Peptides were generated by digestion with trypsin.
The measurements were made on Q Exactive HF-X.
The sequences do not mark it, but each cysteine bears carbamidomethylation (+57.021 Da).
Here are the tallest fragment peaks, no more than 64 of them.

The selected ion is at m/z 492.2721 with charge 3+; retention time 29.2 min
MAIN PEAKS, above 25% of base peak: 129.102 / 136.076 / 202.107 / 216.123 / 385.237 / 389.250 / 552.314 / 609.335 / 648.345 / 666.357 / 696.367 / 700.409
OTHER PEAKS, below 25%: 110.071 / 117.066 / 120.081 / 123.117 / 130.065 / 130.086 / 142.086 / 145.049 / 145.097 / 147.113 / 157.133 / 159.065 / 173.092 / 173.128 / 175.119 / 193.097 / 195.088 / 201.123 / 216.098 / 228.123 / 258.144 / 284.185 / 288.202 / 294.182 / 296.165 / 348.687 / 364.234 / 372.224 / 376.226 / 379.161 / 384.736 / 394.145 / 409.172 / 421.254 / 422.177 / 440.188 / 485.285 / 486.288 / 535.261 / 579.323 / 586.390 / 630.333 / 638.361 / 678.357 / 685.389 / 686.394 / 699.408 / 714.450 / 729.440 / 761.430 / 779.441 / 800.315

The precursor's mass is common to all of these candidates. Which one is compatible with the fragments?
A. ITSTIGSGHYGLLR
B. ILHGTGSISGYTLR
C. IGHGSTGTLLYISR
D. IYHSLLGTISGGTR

(B)
The number of matched b and y ions is 2 for A, 12 for B, 1 for C and 1 for D.

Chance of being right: 99%
Peak annotations: 110.071 imm H, 136.076 imm Y, 175.119 y1, 216.098 int(GTG), 258.144 int(GSI), 288.202 y2, 296.165 y5-H2O++, 348.687 y6++, 364.234 b3, 372.224 y3-NH3, 389.250 y3, 409.172 int(SGYT), 421.254 b4, 552.314 y4, 579.323 b6, 609.335 y5, 638.361 a7, 648.345 b7-H2O, 666.357 b7, 678.357 y6-H2O, 696.367 y6, 761.430 b8-H2O, 779.441 b8